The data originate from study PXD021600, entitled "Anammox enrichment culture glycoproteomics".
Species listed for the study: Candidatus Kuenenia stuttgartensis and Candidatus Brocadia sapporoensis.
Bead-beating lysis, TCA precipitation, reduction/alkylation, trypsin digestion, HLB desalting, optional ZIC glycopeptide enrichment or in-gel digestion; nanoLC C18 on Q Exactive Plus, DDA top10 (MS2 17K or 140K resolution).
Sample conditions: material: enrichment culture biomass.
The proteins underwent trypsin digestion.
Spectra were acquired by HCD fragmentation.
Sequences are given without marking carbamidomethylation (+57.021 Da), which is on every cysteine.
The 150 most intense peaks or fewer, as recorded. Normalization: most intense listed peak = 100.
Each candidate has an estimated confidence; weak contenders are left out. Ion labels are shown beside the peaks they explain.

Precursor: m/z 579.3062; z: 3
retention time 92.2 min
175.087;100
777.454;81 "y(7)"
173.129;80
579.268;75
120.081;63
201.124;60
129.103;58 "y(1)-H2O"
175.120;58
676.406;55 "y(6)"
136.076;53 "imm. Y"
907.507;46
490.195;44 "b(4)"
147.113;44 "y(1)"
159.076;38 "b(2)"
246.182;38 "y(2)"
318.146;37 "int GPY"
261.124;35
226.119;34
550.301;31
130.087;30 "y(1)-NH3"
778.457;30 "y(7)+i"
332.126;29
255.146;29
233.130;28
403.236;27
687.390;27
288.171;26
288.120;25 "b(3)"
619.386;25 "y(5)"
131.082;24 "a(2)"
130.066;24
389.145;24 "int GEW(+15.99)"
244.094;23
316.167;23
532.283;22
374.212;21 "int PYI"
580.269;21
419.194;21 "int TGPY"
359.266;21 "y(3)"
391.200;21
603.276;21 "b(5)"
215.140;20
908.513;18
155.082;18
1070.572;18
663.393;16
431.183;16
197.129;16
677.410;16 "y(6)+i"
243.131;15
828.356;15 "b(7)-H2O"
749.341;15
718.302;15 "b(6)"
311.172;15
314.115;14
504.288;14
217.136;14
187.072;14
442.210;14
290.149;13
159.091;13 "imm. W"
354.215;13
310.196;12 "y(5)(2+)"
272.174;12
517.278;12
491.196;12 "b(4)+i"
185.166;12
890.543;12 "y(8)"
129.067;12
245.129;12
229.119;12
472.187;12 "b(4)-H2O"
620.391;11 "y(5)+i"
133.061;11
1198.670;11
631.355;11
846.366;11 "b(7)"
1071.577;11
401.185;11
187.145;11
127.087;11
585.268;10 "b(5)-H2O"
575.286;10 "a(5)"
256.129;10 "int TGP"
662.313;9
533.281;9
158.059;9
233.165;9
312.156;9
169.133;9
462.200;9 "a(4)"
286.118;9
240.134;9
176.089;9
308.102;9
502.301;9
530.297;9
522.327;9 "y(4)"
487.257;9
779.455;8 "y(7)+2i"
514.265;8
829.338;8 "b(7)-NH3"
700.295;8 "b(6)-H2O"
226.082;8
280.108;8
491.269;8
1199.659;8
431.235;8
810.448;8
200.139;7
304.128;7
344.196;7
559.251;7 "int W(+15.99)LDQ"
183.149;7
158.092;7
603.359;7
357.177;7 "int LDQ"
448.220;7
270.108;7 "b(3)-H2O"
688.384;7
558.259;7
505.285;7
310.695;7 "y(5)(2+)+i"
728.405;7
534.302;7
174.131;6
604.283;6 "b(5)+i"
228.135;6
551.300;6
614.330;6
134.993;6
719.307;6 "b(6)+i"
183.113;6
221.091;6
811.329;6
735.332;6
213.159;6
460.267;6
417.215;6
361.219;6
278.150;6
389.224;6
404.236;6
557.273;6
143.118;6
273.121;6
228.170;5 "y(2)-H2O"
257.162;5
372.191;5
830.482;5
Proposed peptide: TGEW(+15.99)LDQLTGPYIVK (prob. 90%)
Elemental formula: C80H122N18O25 | Monoisotopic mass: 1734.8829 Da | Error: +8.0 ppm | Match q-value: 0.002 | Measured neutral mass: 1734.897 Da | Stretches of unproven order: T1-G2